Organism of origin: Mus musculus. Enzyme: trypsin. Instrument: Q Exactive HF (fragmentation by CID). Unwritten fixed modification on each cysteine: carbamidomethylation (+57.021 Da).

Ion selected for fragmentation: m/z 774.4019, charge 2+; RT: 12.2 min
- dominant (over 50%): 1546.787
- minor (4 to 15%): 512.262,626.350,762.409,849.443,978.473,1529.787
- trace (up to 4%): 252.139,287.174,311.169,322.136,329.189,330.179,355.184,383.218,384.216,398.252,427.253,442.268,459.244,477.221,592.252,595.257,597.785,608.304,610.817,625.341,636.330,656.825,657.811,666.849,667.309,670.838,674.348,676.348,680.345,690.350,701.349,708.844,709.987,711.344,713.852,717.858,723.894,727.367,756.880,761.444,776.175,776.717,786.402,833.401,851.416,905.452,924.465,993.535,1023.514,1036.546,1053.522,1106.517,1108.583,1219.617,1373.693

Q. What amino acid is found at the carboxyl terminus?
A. R = arginine.

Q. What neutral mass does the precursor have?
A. It is 1546.789 Da, since (m/z − 1.00728) × 2 gives that value.

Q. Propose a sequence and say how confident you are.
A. LSQLQESHLEAHR
Confidence in the match: 0.99

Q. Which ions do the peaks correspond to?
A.
978.473  y8
762.409  y6
849.443  y7
512.262  y4
383.218  y3
1219.617  y10
717.858  y12++
1106.517  y9
674.348  y11++
1036.546  b9
1373.693  b12
625.341  y5
708.844  y12-H2O++
608.304  y5-NH3
905.452  b8-H2O
442.268  b4
786.402  b7
311.169  b3-H2O